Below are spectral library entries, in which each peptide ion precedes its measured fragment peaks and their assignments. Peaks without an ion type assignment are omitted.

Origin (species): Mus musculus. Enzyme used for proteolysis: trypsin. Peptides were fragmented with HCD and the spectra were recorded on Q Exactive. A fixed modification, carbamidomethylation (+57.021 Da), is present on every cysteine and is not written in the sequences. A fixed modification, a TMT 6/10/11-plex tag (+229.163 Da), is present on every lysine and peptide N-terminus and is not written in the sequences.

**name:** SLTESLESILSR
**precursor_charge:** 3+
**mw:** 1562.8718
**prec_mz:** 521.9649
ProductMz | INTENSITY % | assignment
----- | ----- | -----
102.055 | 55 | imm. E
112.087 | 6 | imm. R-NH3
158.092 | 17 | y1-NH3+
173.128 | 55 | SL-CO internal
175.119 | 56 | y1+
199.071 | 18 | ES-H2O internal
201.123 | 33 | SL internal
215.139 | 9 | LT internal
217.082 | 11 | ES internal
230.170 | 58 | whole tag
243.133 | 9 | LE internal
245.124 | 25 | y2-NH3+
262.151 | 40 | y2+
312.155 | 16 | ESL-H2O internal
317.202 | 25 | b1+
330.165 | 10 | ESL internal
358.208 | 18 | y3-NH3+
375.234 | 59 | y3+
402.291 | 11 | a2+
430.286 | 47 | b2+
488.319 | 25 | y4+
503.337 | 6 | a3+
513.323 | 25 | b3-H2O+
531.333 | 46 | b3+
557.339 | 8 | y5-H2O+
575.350 | 100 | y5+
632.381 | 17 | a4+
660.375 | 82 | b4+
686.382 | 30 | y6-H2O+
704.392 | 76 | y6+
719.412 | 15 | a5+
729.397 | 74 | b5-H2O+
747.407 | 86 | b5+
817.477 | 9 | y7+
832.495 | 7 | a6+
842.481 | 7 | b6-H2O+
860.491 | 14 | b6+
904.507 | 8 | y8+
1058.555 | 8 | b8-H2O+
Probability correct: 0.99

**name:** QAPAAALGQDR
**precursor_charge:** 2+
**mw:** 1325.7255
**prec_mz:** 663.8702
ProductMz | INTENSITY % | assignment
----- | ----- | -----
101.071 | 6 | imm. Q
112.087 | 9 | imm. R-NH3
158.092 | 11 | y1-NH3+
169.097 | 6 | AP internal
175.119 | 80 | y1+
186.087 | 5 | GQ internal
230.170 | 72 | whole tag
240.134 | 10 | APA internal
273.119 | 12 | y2-NH3+
290.146 | 4 | y2+
301.114 | 4 | GQD internal
311.171 | 16 | APAA internal
330.233 | 37 | a1+
358.228 | 100 | b1+
401.177 | 4 | y3-NH3+
401.270 | 20 | a2+
424.255 | 6 | PAAAL internal
429.265 | 52 | b2+
458.200 | 9 | y4-NH3+
475.226 | 9 | y4+
571.282 | 5 | y5-NH3+
588.310 | 5 | y5+
597.355 | 15 | b4+
640.398 | 5 | a5+
655.355 | 9 | prec-NH3++
659.346 | 8 | y6+
668.391 | 27 | b5+
711.433 | 4 | a6+
730.381 | 7 | y7+
739.428 | 36 | b6+
801.418 | 7 | y8+
852.513 | 9 | b7+
881.447 | 5 | y9-NH3+
898.473 | 68 | y9+
909.538 | 5 | b8+
969.509 | 42 | y10+
1152.616 | 8 | b10+
Probability correct: 0.99

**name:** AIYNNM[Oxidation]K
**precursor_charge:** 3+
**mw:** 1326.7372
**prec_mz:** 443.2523
ProductMz | INTENSITY % | assignment
----- | ----- | -----
136.076 | 59 | imm. Y
230.170 | 100 | whole tag
273.212 | 9 | a1+
301.207 | 43 | b1+
376.275 | 46 | y1+
386.296 | 14 | a2+
414.291 | 49 | b2+
459.312 | 8 | y2-CH4SO+
549.362 | 4 | a3+
573.353 | 3 | y3-CH4SO+
577.355 | 12 | b3+
691.397 | 9 | b4+
805.437 | 3 | b5+
Probability correct: 0.99

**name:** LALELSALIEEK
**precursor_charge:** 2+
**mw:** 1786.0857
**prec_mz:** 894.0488
ProductMz | INTENSITY % | assignment
----- | ----- | -----
102.055 | 5 | imm. E
201.123 | 5 | LS internal
230.170 | 100 | whole tag
315.259 | 17 | a1+
343.254 | 30 | b1+
376.275 | 54 | y1+
414.291 | 27 | b2+
505.317 | 15 | y2+
527.375 | 17 | b3+
628.421 | 5 | a4+
634.360 | 16 | y3+
656.417 | 31 | b4+
747.445 | 13 | y4+
769.503 | 14 | b5+
856.532 | 13 | b6+
860.532 | 7 | y5+
909.561 | 9 | b7-H2O+
927.570 | 17 | b7+
931.563 | 6 | y6+
1018.596 | 12 | y7+
1040.654 | 13 | b8+
1131.683 | 9 | y8+
1153.735 | 5 | b9+
1260.724 | 8 | y9+
1373.800 | 5 | y10+
1444.837 | 7 | y11+
Probability correct: 0.99